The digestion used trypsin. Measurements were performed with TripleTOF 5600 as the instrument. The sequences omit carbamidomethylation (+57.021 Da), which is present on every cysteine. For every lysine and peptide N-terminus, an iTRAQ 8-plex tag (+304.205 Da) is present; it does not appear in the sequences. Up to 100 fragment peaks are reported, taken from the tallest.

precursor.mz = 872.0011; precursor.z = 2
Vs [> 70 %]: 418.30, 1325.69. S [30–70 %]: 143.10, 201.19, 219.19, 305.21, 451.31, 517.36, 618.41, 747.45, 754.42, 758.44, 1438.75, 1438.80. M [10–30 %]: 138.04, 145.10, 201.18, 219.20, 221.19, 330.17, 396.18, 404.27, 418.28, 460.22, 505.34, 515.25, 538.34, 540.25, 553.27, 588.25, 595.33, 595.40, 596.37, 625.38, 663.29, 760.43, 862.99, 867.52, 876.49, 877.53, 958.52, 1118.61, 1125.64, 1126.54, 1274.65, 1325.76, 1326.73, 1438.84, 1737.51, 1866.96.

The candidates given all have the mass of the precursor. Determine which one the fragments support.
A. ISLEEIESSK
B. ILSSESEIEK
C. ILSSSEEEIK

Option A. Matched ions (b and y): 11 for A, 4 for B and 4 for C.

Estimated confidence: 0.99
Peak annotations: y1 451.31 | y2 538.34 | y3 625.38 | y4 754.42 | y5 867.52 | y9 1325.69 | b1 418.30 | b3 618.41 | b4 747.45 | b5 876.49 | b7 1118.61 | b9-H2O 1274.65 | prec-H2O²⁺ 862.99 | tag ion 305.21